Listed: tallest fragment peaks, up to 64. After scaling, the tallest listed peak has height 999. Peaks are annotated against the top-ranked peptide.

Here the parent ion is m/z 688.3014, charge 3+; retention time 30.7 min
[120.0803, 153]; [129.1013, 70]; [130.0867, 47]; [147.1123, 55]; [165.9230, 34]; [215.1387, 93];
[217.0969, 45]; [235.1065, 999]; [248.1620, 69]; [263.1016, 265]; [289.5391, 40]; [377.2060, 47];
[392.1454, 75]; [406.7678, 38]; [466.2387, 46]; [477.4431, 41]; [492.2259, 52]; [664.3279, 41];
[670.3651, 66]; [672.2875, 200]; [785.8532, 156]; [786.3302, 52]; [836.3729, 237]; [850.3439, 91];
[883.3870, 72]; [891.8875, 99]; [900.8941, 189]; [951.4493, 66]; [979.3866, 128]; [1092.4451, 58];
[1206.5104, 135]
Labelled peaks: [(120.0803, "Imm-F"), (129.1013, "y(1)-H2O+"), (130.0867, "y(1)-NH3+"), (147.1123, "y(1)+"), (235.1065, "a(2)+"), (248.1620, "y(2)+"), (263.1016, "b(2)+"), (377.2060, "y(3)+"), (392.1454, "b(3)+"), (492.2259, "y(4)+"), (672.2875, "y(11)++"), (785.8532, "y(14)++"), (786.3302, "b(14)++"), (836.3729, "y(15)++"), (850.3439, "y(7)+"), (891.8875, "y(16)-H2O++"), (900.8941, "y(16)++"), (979.3866, "y(8)+"), (1206.5104, "y(10)+")]
Proposed sequence: DFETGAVHNIENEDDETK, probability 99%
Mods: none
Elemental formula: C85H127N23O37
Share of listed intensity explained: 83%
Bonds covered: 11 of 17
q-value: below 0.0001
Source protein: LIM zinc-binding domain-containing protein (tag-273, A0A061AD47)
Protein positions: 80-97
Taxon: Caenorhabditis elegans
Measured neutral mass: 2061.882 Da
Stretches of unproven order: D1-F2, G5-V7, N9-I10, N12-D14

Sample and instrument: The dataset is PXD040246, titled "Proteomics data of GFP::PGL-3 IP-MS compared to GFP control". The origin of the sample is Caenorhabditis elegans. Recorded for this sample: material: embryos; treatment: heat stress (26 °C); extract: GFP-Trap immunoprecipitation. Peptides were generated by digestion with trypsin. Instrument: Orbitrap Exploris 480, HCD.